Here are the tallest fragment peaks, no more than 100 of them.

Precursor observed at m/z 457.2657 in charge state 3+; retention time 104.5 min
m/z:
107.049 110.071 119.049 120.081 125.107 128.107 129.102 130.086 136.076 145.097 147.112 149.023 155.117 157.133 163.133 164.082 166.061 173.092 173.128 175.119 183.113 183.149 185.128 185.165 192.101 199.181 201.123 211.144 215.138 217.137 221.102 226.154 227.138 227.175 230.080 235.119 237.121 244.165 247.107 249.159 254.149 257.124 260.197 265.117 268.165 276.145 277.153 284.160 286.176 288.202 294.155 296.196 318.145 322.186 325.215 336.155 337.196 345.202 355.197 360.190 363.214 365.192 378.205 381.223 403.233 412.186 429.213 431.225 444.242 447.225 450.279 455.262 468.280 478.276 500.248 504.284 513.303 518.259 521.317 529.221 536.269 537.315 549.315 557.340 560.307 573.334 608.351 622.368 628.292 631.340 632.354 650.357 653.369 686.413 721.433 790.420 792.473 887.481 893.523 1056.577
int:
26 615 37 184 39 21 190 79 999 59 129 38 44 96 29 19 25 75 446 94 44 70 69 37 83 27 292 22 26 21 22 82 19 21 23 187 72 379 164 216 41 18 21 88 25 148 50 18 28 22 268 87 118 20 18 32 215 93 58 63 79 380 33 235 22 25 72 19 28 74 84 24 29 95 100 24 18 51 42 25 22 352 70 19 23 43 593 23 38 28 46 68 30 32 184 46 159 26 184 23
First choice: LSLYTALAGVHPK
Posterior probability: 99%
Other possibilities: none close
Mods: none; Formula: C64H104N16O17; Precursor error: -0.9 ppm; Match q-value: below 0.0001; Neutral mass: 1368.775 Da; Stretches of unproven order: L1-S2, G9-V10
Matched peaks: 110.071 is imm H; 129.102 is y1-H2O; 130.086 is y1-NH3; 136.076 is imm Y; 145.097 is internal TA-CO; 147.112 is y1; 157.133 is internal AL-CO; 173.092 is internal TA; 173.128 is a2; 183.113 is b2-H2O; 185.128 is internal AL; 201.123 is b2; 226.154 is y2-H2O; 227.138 is y2-NH3; 235.119 is internal HP; 237.121 is internal YT-CO; 244.165 is y2; 247.107 is internal YT-H2O; 249.159 is internal LY-CO; 265.117 is internal YT; 268.165 is internal TAL-H2O; 277.153 is internal LY; 286.176 is internal TAL; 294.155 is internal GVH; 296.196 is b3-H2O; 318.145 is internal YTA-H2O; 336.155 is internal YTA; 360.190 is internal LYT-H2O; 363.214 is y3-H2O; 365.192 is internal AGVH; 378.205 is internal LYT; 381.223 is y3; 537.315 is y5; 560.307 is b5-H2O; 608.351 is y6; 631.340 is b6-H2O; 721.433 is y7; 792.473 is y8; 893.523 is y9; 1056.577 is y10

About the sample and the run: Species sampled: Schistosoma mansoni. Sample details: material: male head; time: adult, 45 days after mouse infection; sex: male. For digestion, trypsin was used.